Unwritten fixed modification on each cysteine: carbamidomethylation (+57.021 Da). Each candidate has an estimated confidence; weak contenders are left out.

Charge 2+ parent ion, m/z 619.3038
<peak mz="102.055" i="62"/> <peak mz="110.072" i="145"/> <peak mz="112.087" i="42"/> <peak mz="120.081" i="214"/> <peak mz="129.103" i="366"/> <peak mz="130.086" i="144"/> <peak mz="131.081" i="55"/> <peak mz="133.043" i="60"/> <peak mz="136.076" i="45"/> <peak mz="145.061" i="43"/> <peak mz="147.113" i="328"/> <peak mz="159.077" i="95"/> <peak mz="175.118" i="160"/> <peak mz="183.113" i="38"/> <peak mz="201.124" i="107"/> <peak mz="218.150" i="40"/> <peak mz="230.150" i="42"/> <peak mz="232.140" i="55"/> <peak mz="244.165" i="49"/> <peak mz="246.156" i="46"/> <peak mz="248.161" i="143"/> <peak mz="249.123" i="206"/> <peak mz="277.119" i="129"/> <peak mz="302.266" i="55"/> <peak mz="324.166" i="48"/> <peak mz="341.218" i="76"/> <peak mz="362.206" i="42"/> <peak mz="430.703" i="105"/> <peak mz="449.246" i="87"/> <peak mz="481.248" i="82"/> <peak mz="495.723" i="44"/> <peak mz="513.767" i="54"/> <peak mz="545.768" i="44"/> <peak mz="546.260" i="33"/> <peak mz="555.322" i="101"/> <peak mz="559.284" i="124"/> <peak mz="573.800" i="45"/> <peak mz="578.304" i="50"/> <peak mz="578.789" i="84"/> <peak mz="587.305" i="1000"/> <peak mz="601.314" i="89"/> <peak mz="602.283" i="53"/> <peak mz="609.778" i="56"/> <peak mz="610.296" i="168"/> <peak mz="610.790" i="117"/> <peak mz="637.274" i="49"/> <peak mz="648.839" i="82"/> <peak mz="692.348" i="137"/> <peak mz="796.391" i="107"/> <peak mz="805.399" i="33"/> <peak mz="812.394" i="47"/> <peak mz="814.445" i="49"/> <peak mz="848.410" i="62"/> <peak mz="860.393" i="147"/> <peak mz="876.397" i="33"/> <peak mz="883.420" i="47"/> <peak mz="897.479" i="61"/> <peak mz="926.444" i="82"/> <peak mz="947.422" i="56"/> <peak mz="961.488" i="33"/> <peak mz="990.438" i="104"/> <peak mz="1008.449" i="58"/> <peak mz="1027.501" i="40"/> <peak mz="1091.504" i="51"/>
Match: FEM[Oxidation]GRPAANTK (0.99)
Modifications: oxidation on M3
Elemental formula: C52H84N16O17S
Monoisotopic mass: 1236.5921 Da
Bond coverage: 7 of 10
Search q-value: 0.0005
Species: Ectocarpus siliculosus
Fragment annotation: {"y1": 147.113, "y2": 248.161, "y3": 362.206, "y8": 814.445, "y9": 961.488, "y9 2+": 481.248, "y10 2+": 545.768, "b2": 277.119, "b5": 637.274, "b8": 876.397, "b9": 990.438, "b9 2+": 495.723, "b10": 1091.504, "b10 2+": 546.260, "y1-H2O": 129.103, "y1-NH3": 130.086, "y2-H2O": 230.150, "y9-CH4SO 2+": 449.246, "y10-CH4SO 2+": 513.767, "b9-CH4SO": 926.444, "b10-CH4SO": 1027.501, "a2": 249.123, "a8": 848.410, "parent-CH4SO 2+": 587.305, "parent-H2O 2+": 610.296, "parent-NH3 2+": 610.790, "imm. E": 102.055, "imm. R-NH3": 112.087, "imm. F": 120.081}

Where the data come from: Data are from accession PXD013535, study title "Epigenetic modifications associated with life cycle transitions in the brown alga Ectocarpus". The biological material was derived from Ectocarpus siliculosus. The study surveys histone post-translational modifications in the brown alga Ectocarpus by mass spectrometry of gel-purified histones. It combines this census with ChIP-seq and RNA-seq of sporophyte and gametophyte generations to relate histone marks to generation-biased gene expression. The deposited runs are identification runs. Sample conditions: strain: Ec32; material: histones from isolated nuclei; extract: acid-extracted histones, SDS-PAGE gel band, protease digest. Proteolytic enzyme: trypsin. Acquired on Q Exactive HF-X with HCD.